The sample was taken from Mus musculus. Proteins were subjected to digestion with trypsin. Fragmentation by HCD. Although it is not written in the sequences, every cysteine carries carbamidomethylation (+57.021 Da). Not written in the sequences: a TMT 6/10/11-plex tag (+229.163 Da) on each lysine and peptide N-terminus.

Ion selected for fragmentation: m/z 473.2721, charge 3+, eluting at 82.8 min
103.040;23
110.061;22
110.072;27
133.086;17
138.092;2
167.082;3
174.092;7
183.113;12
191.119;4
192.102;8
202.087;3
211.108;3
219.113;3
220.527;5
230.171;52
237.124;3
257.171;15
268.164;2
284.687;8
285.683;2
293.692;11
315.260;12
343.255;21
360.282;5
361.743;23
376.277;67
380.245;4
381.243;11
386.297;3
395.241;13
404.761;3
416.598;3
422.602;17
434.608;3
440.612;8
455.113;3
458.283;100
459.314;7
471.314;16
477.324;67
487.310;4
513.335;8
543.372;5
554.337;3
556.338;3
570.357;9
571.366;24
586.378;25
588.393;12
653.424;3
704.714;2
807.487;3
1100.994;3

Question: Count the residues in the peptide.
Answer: Residues: 8.

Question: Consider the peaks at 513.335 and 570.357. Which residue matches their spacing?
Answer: Gap 57.022: glycine (G), residue mass 57.021.

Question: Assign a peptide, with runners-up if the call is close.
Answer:
* LQLS(ph)PGHK	near certain

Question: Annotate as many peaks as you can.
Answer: 110.072 [imm(H)], 230.171 [whole tag], 257.171 [y2²⁺], 285.683 [y3²⁺], 315.260 [a1], 343.255 [b1], 376.277 [y1], 440.612 [prec-H3PO4³⁺], 471.314 [b2], 513.335 [y2], 570.357 [y3], 653.424 [b4-H3PO4], 807.487 [b6-H3PO4]

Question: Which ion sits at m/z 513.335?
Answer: m/z 513.335 is identified as y2, representing the last 2 residues (HK), charge 1+.

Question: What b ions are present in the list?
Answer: b1 and b2.

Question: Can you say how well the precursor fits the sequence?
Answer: Computed m/z 473.2705, giving +3.4 ppm error.

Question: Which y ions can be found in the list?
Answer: y1, y2 and y3.